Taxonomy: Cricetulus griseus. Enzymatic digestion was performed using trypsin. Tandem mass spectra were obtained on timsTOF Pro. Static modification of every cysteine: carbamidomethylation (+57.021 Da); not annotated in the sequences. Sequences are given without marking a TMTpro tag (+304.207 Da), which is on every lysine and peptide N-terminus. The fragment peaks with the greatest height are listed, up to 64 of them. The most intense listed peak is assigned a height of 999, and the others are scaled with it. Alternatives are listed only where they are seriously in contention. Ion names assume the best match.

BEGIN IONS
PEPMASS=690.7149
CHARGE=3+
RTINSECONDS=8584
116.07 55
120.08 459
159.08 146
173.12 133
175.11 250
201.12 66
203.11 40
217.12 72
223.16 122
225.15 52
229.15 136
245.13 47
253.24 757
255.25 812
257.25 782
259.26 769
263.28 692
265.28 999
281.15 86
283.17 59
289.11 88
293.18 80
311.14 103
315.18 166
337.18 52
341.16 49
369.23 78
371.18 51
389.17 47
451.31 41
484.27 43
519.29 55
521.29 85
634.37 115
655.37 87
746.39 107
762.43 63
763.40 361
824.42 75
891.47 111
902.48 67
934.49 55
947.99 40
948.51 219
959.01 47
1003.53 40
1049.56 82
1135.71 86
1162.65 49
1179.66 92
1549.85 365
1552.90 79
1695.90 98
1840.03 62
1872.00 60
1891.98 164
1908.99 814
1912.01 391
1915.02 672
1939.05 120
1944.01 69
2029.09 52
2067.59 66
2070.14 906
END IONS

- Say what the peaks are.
  y5 519.29
y7 763.40
y10 1179.66
y13 1549.85
b2 521.29
b3 634.37
b4 762.43
b5 891.47
b12 1695.90
b14²⁺ 948.51
y2-NH3 245.13
y7-NH3 746.39
y8-NH3 902.48
y9-NH3 1049.56
y10-NH3 1162.65
y14-NH3²⁺ 824.42
parent 2070.14
Imm-F 120.08

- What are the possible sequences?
  TDLQELFRPFGSISR (confidence 0.99)

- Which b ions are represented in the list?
  b2, b3, b4, b5, b12 and b14.

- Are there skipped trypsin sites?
  None were missed.

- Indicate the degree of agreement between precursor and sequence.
  A theoretical m/z of 690.7150 puts the error at -0.1 ppm.